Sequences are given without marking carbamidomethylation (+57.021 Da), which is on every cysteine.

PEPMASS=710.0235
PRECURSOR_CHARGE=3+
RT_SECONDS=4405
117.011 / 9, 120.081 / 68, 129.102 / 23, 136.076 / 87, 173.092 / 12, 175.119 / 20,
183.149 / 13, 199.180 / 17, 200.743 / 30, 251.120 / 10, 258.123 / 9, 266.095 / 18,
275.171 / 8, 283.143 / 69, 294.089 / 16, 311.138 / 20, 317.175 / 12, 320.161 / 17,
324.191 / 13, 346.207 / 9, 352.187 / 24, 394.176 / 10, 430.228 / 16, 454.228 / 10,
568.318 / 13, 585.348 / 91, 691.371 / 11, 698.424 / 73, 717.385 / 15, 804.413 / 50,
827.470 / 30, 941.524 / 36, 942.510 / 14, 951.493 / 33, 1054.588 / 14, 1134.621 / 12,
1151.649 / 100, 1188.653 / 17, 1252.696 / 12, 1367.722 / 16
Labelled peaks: 175.119: y1 +R, 585.348: y5, 698.424: y6 +L, 827.470: y7 +E, 941.524: y8 +N, 1054.588: y9 +L, 1151.649: y10 +P, 1252.696: y11 +T, 1367.722: y12 +D, 311.138: b2 +YF, 568.318: y5-NH3, 1134.621: y10-NH3, 394.176: b3-H2O, 283.143: a2, 173.092: internal TA, 320.161: internal FTA, 454.228: internal PLNE, 120.081: immonium F, 136.076: immonium Y
Candidate sequences:
1) YFTAFMDTPLNELPANKR (confidence 99%)
PTMs: none; Theoretical neutral mass: 2127.0459 Da; Backbone bonds with an ion: 10 of 17; Organism: Apis mellifera; Neutral mass: 2127.049 Da

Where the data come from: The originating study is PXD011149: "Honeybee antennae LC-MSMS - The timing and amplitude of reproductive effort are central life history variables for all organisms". Taxonomy: Apis mellifera. The study asks why honey bees selected for royal jelly production raise far more queens, focusing on sensory differences in nurse bees. Antennal proteomes of nurse bees from unselected Italian bees and royal jelly bees (3 colonies each) were compared by label-free quantification. Proteins were proteolysed with trypsin. Data acquired on Q Exactive.